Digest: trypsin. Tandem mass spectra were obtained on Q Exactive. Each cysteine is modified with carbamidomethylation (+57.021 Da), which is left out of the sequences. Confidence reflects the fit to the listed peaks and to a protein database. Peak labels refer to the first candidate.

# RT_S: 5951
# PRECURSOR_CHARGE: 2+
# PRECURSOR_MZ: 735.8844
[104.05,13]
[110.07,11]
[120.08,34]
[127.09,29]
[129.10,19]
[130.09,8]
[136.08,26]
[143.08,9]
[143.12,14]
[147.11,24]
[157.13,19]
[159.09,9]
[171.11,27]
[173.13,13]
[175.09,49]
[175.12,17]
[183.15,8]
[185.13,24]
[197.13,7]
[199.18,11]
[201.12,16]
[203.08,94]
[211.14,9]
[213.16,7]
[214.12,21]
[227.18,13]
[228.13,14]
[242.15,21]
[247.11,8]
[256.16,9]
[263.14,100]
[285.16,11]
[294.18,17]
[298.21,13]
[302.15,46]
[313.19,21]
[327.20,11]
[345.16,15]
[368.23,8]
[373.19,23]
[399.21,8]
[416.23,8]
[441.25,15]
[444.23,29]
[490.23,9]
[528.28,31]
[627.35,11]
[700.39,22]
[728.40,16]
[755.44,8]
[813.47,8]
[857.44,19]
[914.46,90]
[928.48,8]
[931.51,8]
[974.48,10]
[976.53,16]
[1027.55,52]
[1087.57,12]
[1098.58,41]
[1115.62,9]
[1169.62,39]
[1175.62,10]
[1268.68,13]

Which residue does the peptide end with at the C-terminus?
Lysine (K)

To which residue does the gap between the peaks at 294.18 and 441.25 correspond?
Spacing 147.07 -> phenylalanine (F), residue mass 147.07.

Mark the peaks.
immonium M = 104.05; immonium F = 120.08; y1-H2O = 129.10; y1-NH3 = 130.09; int. AA = 143.08; int. VA-CO = 143.12; y1 = 147.11; int. AL-CO = 157.13; int. VA = 171.11; int. TV-CO = 173.13; a2 = 175.09; int. AL = 185.13; int. TV = 201.12; b2 = 203.08; int. VAA = 242.15; int. AAL = 256.16; y2 = 294.18; b3 = 302.15; int. AALG = 313.19; b4 = 373.19; a5 = 416.23; y3 = 441.25; b5 = 444.23; y4 = 528.28; y5 = 627.35; y6 = 728.40; y7 = 857.44; y8 = 914.46; y9 = 1027.55; y10 = 1098.58; y11 = 1169.62; y12 = 1268.68

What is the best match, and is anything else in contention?
AMVAALGETVSFFK
Probability correct: 99%

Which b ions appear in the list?
b2, b3, b4 and b5.